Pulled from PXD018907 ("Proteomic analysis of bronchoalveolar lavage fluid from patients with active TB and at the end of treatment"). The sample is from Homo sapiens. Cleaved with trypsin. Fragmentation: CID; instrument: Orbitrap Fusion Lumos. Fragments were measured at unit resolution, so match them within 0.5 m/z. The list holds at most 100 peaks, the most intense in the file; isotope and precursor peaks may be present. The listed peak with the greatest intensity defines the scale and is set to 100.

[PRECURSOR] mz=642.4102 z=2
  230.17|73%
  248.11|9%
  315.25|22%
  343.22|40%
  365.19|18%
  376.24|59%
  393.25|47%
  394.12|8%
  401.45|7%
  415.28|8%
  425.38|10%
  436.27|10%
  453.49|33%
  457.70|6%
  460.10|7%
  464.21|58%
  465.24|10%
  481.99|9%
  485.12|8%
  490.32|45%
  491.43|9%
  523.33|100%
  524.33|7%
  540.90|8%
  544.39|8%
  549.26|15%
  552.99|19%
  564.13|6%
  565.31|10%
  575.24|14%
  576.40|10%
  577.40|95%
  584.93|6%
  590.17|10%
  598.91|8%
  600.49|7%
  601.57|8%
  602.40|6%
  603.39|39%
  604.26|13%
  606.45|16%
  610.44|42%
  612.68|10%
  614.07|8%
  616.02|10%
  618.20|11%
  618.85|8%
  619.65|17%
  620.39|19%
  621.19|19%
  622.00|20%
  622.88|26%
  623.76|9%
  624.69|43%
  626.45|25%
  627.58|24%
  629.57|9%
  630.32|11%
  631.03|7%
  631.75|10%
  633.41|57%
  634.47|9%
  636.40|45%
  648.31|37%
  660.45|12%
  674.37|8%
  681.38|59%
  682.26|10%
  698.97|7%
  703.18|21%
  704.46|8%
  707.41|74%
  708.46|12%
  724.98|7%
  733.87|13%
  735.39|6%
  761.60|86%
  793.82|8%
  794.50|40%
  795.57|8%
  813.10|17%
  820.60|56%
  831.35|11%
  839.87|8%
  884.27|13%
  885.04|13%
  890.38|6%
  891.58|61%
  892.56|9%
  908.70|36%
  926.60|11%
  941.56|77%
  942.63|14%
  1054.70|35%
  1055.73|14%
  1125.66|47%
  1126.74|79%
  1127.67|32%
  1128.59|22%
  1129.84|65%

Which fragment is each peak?
y1 +K(+229.16) 376.24, y2 +F 523.33, y3 +I 636.40, y4 +A 707.41, y5 +L 820.60, y6 +A 891.58, b1 +(+229.16)-Y 393.25, b2 +A 464.21, b3 +L 577.40, b4 +A 648.31, b5 +I 761.60, b4-H2O 630.32, b6-H2O 890.38, a1 365.19, a2 436.27, a3 549.26, a4 620.39, precursor-H2O++ 633.41, b1 13C 394.12, b2 13C 465.24, y2 13C 524.33, y4 13C 708.46, y6 13C 892.56

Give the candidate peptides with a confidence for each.
(+229.16)-YALAIFK(+229.16)
ID confidence: very strong, 98%

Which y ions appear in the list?
y1, y2, y3, y4, y5 and y6.

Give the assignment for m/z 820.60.
Peak at m/z 820.60, assigned y5: the last 5 residues (LAIFK), charge 1+.

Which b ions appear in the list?
b1, b2, b3, b4 and b5.